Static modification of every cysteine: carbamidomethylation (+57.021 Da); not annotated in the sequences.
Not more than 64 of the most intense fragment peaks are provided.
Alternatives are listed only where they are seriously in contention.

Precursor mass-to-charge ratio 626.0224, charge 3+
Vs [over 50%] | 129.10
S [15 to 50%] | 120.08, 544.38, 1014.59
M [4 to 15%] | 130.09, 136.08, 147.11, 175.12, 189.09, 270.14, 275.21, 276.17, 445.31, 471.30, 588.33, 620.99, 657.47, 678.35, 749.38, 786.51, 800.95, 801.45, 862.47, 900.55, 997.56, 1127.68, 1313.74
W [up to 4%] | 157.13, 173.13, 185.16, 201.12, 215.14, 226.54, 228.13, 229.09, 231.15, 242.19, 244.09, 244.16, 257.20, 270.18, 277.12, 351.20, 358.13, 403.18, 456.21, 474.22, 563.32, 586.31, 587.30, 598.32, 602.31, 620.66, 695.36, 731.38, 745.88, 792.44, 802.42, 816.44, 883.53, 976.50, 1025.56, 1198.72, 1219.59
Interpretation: FKSTVDALNNEIVGLKK
Confidence in the match: 0.99
Modified residues: none
Formula: C84H142N22O26
Precursor mass error: -0.6 ppm
Explained intensity: 79%
Bonds covered: 12 of 16
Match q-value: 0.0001
Protein: S-layer protein (Ferpe_1133, H9UCJ1)
Location: 311-327
Taxon: Fervidobacterium pennivorans
Precursor neutral mass: 1875.045 Da
Assignments: y1 (147.11), y2 (275.21), y4 (445.31), y5 (544.38), y6 (657.47), y7 (786.51), y8 (900.55), y9 (1014.59), y10 (1127.68), y11 (1198.72), y12 (1313.74), y15 2+ (800.95), b2 (276.17), b5 (563.32), b6 (678.35), b7 (749.38), b8 (862.47), b9 (976.50), b11 (1219.59), y1-H2O (129.10), y1-NH3 (130.09), y2-H2O (257.20), y8-NH3 (883.53), y9-NH3 (997.56), b7-H2O (731.38), TV-CO internal (173.13), ST internal (189.09), TV internal (201.12), LN internal (228.13), NN internal (229.09), LK internal (242.19), NE internal (244.09), IVG internal (270.18), NNE internal (358.13), STVD internal (403.18), imm. F (120.08), y15 2+ M+1 (801.45)

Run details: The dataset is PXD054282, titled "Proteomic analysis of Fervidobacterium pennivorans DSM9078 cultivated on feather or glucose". Source species: Fervidobacterium pennivorans DSM 9078. Recorded for this sample: strain: DSM 9078; genome: CP003260. Digestion enzyme: trypsin. The spectra were recorded on Orbitrap Exploris 480.